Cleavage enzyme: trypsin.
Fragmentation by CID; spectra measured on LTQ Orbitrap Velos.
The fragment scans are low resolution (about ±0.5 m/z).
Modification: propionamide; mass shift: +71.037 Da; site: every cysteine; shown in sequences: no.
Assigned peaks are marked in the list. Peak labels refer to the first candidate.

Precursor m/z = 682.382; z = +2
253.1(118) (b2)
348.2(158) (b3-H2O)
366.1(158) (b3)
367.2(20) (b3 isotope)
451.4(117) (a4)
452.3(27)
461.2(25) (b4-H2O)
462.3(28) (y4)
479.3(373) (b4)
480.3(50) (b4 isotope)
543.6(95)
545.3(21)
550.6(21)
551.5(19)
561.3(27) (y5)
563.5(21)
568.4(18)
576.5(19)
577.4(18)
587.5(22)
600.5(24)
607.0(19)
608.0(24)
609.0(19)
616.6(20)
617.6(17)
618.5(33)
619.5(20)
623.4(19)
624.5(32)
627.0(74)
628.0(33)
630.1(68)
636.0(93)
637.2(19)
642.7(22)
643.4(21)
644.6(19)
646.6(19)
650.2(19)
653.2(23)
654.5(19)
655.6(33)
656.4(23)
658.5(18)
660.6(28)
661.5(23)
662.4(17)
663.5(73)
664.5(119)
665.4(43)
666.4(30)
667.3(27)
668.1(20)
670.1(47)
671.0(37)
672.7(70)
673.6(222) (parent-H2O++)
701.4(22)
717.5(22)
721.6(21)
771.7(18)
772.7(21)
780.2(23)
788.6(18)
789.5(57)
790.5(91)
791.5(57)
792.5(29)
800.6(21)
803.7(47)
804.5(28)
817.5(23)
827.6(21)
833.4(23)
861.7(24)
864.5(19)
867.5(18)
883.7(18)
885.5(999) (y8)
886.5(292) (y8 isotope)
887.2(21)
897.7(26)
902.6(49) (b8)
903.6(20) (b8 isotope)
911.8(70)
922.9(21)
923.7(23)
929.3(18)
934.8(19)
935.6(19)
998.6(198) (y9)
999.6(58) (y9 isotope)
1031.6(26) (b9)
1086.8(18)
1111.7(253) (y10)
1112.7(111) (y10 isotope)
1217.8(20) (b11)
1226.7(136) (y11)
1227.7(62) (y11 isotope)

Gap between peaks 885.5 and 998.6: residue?
Subtraction gives 113.1, which matches the residue mass of leucine or isoleucine (L/I) (113.1).

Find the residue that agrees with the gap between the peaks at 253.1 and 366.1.
The match is leucine or isoleucine (L/I): gap 113.0, residue mass 113.1.

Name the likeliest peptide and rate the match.
HDLIPNLVESVK, 0.99

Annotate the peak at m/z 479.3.
m/z 479.3 is b4: the first 4 residues (HDLI), charge 1+.

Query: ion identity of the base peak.
The peak at m/z 885.5 is assigned to y8, which represents the last 8 residues (PNLVESVK), charge 1+.

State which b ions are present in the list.
b2, b3, b4, b8, b9 and b11.